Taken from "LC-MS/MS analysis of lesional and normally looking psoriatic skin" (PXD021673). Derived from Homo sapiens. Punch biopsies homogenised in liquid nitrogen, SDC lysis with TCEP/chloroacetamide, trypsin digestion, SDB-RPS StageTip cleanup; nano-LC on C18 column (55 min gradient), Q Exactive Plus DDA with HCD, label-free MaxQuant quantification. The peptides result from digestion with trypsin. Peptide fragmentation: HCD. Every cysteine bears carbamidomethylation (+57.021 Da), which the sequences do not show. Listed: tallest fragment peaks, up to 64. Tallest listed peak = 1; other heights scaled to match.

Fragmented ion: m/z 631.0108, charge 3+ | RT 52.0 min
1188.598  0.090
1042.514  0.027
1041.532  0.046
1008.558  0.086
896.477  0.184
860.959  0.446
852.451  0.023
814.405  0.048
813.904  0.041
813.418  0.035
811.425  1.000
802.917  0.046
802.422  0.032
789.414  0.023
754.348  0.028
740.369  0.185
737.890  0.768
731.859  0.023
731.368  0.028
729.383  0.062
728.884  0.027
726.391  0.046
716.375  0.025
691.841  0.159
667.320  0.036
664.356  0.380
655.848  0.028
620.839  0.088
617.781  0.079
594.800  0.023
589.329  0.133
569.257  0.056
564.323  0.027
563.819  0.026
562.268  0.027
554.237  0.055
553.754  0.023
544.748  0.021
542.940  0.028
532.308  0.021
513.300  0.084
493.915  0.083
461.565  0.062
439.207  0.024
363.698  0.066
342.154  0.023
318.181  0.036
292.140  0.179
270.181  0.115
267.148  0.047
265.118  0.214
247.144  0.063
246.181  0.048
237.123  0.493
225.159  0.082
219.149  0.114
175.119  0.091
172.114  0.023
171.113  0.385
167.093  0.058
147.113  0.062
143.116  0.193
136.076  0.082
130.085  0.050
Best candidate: VAVFFSNTPTRASPQLR (0.99)
Mods: none
Formula: C85H135N25O24
From protein: Collagen alpha-3(VI) chain (COL6A3, P12111)
Species: Homo sapiens
Identified fragments:
  143.116 a2
  171.113 b2
  172.114 b2 isotope
  175.119 y1
  219.149 internal-VF-CO
  247.144 internal-VF
  270.181 b3
  318.181 internal-AVF
  513.300 y9²⁺
  563.819 y10²⁺
  564.323 b5
  620.839 y11²⁺
  655.848 y12-NH3²⁺
  664.356 y12²⁺
  728.884 y13-H2O²⁺
  729.383 b14-H2O²⁺
  737.890 y13²⁺
  802.917 y14-NH3²⁺
  811.425 y14²⁺
  852.451 y15-NH3²⁺
  860.959 y15²⁺
  896.477 y16²⁺
  1008.558 y9-NH3